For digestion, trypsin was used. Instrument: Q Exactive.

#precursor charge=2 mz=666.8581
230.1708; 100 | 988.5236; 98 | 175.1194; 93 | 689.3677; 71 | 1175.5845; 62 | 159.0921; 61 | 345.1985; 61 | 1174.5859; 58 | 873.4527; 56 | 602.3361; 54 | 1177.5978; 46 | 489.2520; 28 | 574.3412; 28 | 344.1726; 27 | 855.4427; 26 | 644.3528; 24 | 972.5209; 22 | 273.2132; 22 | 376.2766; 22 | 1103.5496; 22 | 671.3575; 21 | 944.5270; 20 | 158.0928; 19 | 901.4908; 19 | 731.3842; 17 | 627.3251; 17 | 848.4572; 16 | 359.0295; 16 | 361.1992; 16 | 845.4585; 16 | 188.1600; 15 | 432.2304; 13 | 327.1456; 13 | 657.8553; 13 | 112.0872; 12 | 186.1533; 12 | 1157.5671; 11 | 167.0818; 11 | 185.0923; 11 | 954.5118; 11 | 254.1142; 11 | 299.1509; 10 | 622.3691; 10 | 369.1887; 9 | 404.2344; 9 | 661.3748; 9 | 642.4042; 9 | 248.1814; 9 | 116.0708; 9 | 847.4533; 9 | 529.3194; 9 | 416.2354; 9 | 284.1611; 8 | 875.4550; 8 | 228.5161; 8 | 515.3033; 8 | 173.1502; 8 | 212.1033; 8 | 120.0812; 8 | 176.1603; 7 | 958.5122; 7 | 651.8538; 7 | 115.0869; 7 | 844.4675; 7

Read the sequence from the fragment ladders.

The neutral mass calculated from the precursor m/z 666.8581 and charge 2+ is 1331.702 Da.

y series, read from the C-terminus, starting from water plus a proton (19.018):
y1 175.1194: +156.1016 = R
y2 361.1992: +186.0798 = W
y(n) 644.3528: +283.1536 = a gap (residues unknown)
y(n) 731.3842: +87.0314 = S
y(n) 844.4675: +113.0833 = L/I
y(n) 901.4908: +57.0233 = G
y(n) 988.5236: +87.0328 = S
Between the last y ion and the whole peptide (MH+): 344.19 = D with the terminal +229.16

In the b series, reading runs from the N-terminus and begins at a proton (1.007):
b1 345.1985: +344.1912 = D with the terminal +229.16
b2 432.2304: +87.0319 = S
b3 489.2520: +57.0216 = G
b4 602.3361: +113.0841 = L/I
b5 689.3677: +87.0316 = S
b7 873.4527: +184.0850 = a gap, perhaps P + S
b8 972.5209: +99.0682 = V
Remaining mass between the last b ion and MH+ - H2O: 342.18 = a gap, perhaps R + W

Combined: [TMT6plex]-DSGLS<gap 184.0850>VWR. These steps give only the mass of each gap. L = Leu or Ile.

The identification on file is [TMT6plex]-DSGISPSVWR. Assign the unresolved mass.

184.0850: PS, 184.085 by calculation
Calculated mass 1331.704 Da; observed 1331.702 Da.

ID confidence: 99%
Assigned peaks: 230.1708 (tag ion), 988.5236 (y9+), 175.1194 (y1+), 689.3677 (b5+), 159.0921 (immonium W), 345.1985 (b1+), 873.4527 (b7+), 602.3361 (b4+), 489.2520 (b3+), 574.3412 (a4+), 344.1726 (y2-NH3+), 855.4427 (b7-H2O+), 644.3528 (y5+), 972.5209 (b8+), 671.3575 (b5-H2O+), 944.5270 (a8+), 158.0928 (y1-NH3+), 901.4908 (y8+), 731.3842 (y6+), 627.3251 (y5-NH3+), 361.1992 (y2+), 845.4585 (a7+), 432.2304 (b2+), 657.8553 (p-H2O++), 112.0872 (immonium R-NH3), 167.0818 (internal SP-H2O), 185.0923 (internal SP), 954.5118 (b8-H2O+), 404.2344 (a2+), 661.3748 (a5+), 284.1611 (internal PSV), 844.4675 (y7+)